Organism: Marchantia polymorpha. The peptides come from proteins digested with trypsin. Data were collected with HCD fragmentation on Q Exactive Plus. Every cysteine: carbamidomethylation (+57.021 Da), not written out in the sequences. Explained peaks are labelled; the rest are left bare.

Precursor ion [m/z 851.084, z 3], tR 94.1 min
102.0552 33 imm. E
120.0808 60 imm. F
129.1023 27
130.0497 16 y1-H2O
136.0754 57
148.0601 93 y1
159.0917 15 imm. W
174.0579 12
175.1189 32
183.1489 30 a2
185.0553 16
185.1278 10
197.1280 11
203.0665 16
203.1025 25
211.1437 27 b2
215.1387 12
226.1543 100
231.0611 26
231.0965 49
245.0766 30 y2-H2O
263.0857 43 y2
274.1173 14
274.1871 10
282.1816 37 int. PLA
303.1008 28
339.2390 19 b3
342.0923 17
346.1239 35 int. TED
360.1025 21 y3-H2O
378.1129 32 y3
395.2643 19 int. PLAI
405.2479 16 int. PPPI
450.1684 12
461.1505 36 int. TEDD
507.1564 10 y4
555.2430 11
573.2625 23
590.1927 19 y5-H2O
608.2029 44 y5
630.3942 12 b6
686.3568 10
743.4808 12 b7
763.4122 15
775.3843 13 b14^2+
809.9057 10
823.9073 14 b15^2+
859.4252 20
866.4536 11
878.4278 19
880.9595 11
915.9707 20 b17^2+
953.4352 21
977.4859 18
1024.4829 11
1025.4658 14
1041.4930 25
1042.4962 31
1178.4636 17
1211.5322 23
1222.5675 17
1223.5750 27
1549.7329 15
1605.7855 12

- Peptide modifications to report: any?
  Yes, the peptide is modified: deamidation on N12.

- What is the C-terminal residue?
  Glutamate, written E.

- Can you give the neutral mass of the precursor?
  2550.230 Da, obtained as 3 × (m/z − 1.00728).

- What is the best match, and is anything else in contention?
  LPKPPPIWGFDN(+0.98)GEPLAITEDDE (prob. 90%)